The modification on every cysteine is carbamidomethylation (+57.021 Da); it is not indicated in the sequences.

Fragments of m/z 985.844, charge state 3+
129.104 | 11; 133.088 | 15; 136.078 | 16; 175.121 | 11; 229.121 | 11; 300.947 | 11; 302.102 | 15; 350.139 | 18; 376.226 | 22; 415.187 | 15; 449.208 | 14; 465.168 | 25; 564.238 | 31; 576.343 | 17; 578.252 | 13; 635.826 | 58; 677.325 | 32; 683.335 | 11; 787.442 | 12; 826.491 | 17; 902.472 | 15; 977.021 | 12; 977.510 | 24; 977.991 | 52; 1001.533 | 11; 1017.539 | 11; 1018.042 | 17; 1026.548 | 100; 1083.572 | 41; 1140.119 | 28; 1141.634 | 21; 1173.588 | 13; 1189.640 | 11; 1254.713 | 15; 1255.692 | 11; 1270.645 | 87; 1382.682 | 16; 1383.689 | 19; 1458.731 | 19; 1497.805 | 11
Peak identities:
129.10 y1-H2O
136.08 immonium Y
229.12 b2
302.10 int. N(+0.98)GE
350.14 int. GEY
376.23 y4
415.19 b4
449.21 int. GEYV
465.17 int. N(+0.98)GEY
576.34 y6
578.25 b5
677.33 b6
826.49 y8
1017.54 y19-H2O 2+
1018.04 y19-NH3 2+
1026.55 y19 2+
1083.57 y20 2+
1140.12 y21 2+
1141.63 y11
1189.64 y22 2+
1254.71 y12
1458.73 b13
1497.81 y14
Ranking:
1) IN(+0.98)GEYVINPTVEQNELSDIHLTVAGTK | 0.98
Molecular formula: C129H207N33O46; Calculated mass: 2954.4873 Da; Intensity explained: 55%; Bonds covered: 12 of 26; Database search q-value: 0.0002; Species: Carnobacterium divergens; Precursor neutral mass: 2954.510 Da; Order not shown by the fragments: I1-N2, G3-E4, P9-Q13, N14-E15, S17-I19, H20-L21, T22-V23, A24-K27

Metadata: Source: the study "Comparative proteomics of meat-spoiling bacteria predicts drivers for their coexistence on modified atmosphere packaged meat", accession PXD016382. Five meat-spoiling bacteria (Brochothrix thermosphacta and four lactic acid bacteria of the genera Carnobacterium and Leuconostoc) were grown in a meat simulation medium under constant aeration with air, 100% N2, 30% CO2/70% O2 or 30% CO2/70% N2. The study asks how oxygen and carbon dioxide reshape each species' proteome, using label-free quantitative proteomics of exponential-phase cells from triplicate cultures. Sample details: material: bacterial cells; medium: meat simulation medium; time: exponential growth phase. Protease: trypsin. These are HCD spectra acquired on Q Exactive HF-X.